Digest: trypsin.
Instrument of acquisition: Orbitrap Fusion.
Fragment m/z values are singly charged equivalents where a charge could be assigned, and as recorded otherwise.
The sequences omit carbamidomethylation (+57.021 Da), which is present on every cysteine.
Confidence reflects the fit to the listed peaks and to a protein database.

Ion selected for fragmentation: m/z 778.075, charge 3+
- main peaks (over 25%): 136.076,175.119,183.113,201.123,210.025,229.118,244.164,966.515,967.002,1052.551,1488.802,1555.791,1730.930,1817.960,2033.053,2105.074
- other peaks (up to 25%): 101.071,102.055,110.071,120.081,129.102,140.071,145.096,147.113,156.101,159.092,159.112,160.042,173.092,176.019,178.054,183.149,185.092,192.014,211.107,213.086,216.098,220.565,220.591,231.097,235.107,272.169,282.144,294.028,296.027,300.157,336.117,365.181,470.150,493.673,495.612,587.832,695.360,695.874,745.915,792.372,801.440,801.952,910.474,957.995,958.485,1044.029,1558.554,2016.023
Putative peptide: EVATNSELVQSGKSEISELRR
Est. probability: 0.90
Modified residues: none
Elemental formula: C96H166N30O37
Calculated mass: 2331.2030 Da
Explained intensity: 46%
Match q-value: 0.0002
Assigned peaks:
mz,ion
101.07,imm(Q)
102.06,a1
145.10,internal-AT-CO
173.09,internal-AT
175.12,y1
201.12,a2
211.11,b2-H2O
216.10,internal-TN
229.12,b2
282.14,b3-H2O
300.16,b3
587.83,y10²⁺
801.44,y14²⁺
958.00,y17-NH3²⁺
966.52,y17²⁺
1044.03,y19-NH3²⁺
1052.55,y19²⁺
1488.80,y13
1730.93,y15
1817.96,y16
2016.02,y18-NH3
2033.05,y18